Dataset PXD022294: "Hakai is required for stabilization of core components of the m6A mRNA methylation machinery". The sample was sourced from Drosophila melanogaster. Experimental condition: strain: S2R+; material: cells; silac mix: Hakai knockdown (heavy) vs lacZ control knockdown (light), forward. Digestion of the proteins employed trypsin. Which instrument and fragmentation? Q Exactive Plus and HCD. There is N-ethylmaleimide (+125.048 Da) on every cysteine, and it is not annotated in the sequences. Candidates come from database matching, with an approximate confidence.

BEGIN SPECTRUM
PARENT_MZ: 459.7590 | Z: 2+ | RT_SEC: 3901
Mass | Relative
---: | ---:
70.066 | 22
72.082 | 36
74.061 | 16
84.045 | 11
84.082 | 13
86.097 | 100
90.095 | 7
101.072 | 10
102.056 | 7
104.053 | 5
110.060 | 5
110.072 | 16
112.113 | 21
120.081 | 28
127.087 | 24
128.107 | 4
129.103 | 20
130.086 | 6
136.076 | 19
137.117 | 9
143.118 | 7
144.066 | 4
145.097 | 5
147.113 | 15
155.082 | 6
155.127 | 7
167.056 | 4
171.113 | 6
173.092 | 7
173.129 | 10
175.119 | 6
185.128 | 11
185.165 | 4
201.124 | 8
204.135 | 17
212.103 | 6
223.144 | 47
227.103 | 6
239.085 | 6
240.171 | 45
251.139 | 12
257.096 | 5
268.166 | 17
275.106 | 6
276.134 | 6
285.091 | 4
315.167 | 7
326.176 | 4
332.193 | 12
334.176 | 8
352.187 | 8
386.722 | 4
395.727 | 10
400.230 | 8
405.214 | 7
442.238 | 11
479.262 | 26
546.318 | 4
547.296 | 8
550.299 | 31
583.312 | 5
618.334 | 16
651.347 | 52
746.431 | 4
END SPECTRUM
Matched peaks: 147.11 -> y1 | 204.14 -> y2 | 332.19 -> y3 | 479.26 -> y4 | 550.30 -> y5 | 651.35 -> y6 | 326.18 -> y6++ | 155.08 -> b1 | 268.17 -> b2 | 129.10 -> y1-H2O | 130.09 -> y1-NH3 | 315.17 -> y3-NH3 | 251.14 -> b2-NH3 | 352.19 -> b3-NH3 | 127.09 -> a1 | 240.17 -> a2 | 145.10 -> internal TA-CO | 173.09 -> internal TA | 276.13 -> internal FQ | 74.06 -> Imm-T | 84.05 -> Imm-Q-NH3 | 84.08 -> Imm-K-NH3 | 86.10 -> Imm-L/I | 101.07 -> Imm-Q | 120.08 -> Imm-F
Best hit: [Delta:H(2)C(2)]-QLTAFQGK
Probability: 85%
Precursor neutral mass: 917.503 Da